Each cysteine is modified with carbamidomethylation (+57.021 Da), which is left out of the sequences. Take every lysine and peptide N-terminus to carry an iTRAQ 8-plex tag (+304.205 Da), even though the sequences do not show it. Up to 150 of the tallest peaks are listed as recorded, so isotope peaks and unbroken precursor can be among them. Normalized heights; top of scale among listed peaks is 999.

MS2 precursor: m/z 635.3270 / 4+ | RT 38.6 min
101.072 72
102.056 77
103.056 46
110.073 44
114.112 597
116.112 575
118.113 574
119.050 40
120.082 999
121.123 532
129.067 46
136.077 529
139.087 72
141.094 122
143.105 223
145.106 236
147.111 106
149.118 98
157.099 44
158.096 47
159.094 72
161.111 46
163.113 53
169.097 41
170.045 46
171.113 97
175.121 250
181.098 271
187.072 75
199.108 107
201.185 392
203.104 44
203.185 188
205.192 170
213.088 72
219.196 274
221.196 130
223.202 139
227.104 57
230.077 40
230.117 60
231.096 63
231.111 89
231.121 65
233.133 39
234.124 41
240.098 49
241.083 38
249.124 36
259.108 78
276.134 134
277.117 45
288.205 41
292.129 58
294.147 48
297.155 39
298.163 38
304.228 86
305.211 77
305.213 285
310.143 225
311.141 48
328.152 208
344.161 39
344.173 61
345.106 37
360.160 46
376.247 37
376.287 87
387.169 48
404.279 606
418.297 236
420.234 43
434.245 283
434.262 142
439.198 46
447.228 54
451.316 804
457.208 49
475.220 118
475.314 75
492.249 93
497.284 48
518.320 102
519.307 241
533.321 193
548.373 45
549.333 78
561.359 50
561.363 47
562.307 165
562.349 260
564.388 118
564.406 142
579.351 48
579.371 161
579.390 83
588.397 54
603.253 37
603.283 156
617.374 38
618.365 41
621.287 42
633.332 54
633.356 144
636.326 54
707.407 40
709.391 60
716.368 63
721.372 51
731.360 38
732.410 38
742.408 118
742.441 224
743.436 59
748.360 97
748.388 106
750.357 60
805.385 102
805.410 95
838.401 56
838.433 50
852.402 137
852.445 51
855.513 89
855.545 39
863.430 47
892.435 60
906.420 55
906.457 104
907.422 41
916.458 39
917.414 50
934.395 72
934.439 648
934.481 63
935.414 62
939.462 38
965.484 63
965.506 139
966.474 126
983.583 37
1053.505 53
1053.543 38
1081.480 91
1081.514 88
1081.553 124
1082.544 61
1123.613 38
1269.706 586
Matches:
1. VNDDGEFPTEFQIYQK 99%
Molecular formula: C101[13C]14H172N26[15N]2O36 | Error: -4.3 ppm | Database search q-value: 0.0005 | Protein match: VWFA domain-containing protein (COL6A6, A0ABI7ZNB0) | Protein positions: 1246-1261 | Species: Felis catus
Explained peaks: y1+ +K 451.316 | y2+ +Q 579.371 | y3+ +Y 742.441 | y4+ +I 855.513 | y5+ +Q 983.583 | b1+ +V 404.279 | b2+ +N 518.320 | b3+ +D 633.356 | b4+ +D 748.388 | b5+ +G 805.410 | b6+ +E 934.439 | b7+ +F 1081.514 | y2-H2O+ 561.363 | y2-NH3+ 562.349 | b4-NH3+ 731.360 | b6-NH3+ 917.414 | a1+ 376.287 | a7+ 1053.505 | internal PTE 328.152 | internal NDD 345.106 | internal EFPT 475.220 | immonium E 102.056 | immonium Y 136.077 | intact tag 305.211 | tag reporter 114.112 | tag reporter 116.112 | tag reporter 118.113

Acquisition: Taxon: Felis catus. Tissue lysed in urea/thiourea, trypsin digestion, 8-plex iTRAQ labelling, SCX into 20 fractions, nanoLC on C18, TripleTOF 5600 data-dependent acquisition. Conditions of this sample: time: 7 days post-infection. The sample was digested using trypsin. Instrument | TripleTOF 5600.